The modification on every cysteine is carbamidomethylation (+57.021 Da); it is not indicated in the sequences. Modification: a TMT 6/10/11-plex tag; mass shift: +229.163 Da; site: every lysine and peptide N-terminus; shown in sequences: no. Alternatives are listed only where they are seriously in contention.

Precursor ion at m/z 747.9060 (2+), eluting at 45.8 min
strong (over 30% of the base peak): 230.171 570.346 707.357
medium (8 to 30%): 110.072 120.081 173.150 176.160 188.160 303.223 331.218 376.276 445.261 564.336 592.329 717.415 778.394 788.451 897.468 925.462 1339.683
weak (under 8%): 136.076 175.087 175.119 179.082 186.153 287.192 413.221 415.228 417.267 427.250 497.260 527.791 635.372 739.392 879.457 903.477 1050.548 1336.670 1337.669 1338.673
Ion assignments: 120.081: imm F, 230.171: whole tag, 303.223: a1, 331.218: b1, 376.276: y1, 417.267: a2, 427.250: b2-H2O, 445.261: b2, 564.336: a3, 570.346: y3, 592.329: b3, 707.357: b4, 717.415: y4, 739.392: p-NH3++, 778.394: b5, 788.451: y5, 897.468: a6, 903.477: y6, 925.462: b6, 1050.548: y7
Suggested sequence: TNFDAFPD[Dehydrated]K [90%]
Chemical formula: C64[13C]8H105N13[15N]2O19; Precursor mass error: +3.6 ppm; Intensity explained: 78%; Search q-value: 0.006

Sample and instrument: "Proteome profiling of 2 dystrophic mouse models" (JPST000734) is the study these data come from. Taxonomy: Mus musculus. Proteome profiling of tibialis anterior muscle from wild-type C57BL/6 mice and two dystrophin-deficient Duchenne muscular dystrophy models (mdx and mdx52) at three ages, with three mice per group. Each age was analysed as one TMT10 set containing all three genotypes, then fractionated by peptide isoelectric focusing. Sample details: strain: C57BL/6 background; material: tibialis anterior muscle; health: mixed: healthy and Duchenne muscular dystrophy models; time: 80 weeks of age; multiplexed genotypes: wild type, mdx, mdx52 (3 mice each); fraction: IEF fraction 32. Digest: trypsin. Tandem mass spectra were obtained on Q Exactive by means of HCD fragmentation.